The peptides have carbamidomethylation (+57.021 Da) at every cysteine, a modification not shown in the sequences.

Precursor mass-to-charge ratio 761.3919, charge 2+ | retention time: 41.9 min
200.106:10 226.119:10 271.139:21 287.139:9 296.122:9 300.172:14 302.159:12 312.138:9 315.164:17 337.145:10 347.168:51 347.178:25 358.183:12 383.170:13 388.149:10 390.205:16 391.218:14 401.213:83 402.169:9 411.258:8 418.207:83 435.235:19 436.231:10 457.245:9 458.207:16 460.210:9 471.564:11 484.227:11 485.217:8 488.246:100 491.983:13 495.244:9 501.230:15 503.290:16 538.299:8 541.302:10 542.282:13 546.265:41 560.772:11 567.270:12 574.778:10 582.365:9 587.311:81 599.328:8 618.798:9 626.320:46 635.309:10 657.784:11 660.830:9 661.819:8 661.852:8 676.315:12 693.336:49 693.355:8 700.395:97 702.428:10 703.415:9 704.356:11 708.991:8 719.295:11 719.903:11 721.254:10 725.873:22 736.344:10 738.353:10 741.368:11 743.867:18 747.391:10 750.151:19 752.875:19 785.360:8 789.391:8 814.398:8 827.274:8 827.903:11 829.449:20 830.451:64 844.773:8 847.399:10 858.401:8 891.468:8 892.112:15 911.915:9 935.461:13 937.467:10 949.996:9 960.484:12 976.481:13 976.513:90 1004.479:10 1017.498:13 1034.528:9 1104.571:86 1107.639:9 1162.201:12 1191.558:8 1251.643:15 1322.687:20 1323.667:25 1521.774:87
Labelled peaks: y(3) +PER 401.213, y(4) +S 488.246, y(5) +V 587.311, y(6) +L 700.395, y(7) +E 829.449, y(8) +F 976.513, y(9) +Q 1104.571, y(10) +F 1251.643, y(10) 2+ 626.320, y(11) +A 1322.687, y(11) 2+ 661.852, y(12) 2+ +Q 725.873, b(2) +AQ 200.106, b(3) +A 271.139, b(4) +F 418.207, b(5) +Q 546.265, b(6) +F 693.336, b(8) +EL 935.461, b(9) +V 1034.528, y(2)-NH3 287.139, b(6)-NH3 676.315, b(9)-NH3 1017.498, prec-NH3 2+ 752.875, prec 1521.774, QAF internal 347.168, FEL internal 390.205
Match: AQAFQFELVSPER
Probability correct: 99%
Molecular formula: C69H104N18O21
Calculated monoisotopic mass: 1520.7623 Da
Precursor error: +4.5 ppm
Share of listed intensity explained: 56%
Cleavages seen: 10 of 12
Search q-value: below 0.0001
Protein: ATP synthase epsilon chain (atpC, Q57B89)
Observed mass: 1520.769 Da
Residues whose order the peaks leave open: P11-R13

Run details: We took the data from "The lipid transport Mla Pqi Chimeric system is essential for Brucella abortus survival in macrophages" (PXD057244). Sample from Brucella abortus. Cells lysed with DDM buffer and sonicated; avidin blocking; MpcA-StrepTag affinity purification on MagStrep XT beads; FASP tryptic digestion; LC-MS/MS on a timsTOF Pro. Sample conditions: material: cell lysate; extract: Strep-tag affinity pull-down of MpcA (MagStrep XT beads). Digested with trypsin. Spectrometer: timsTOF Pro.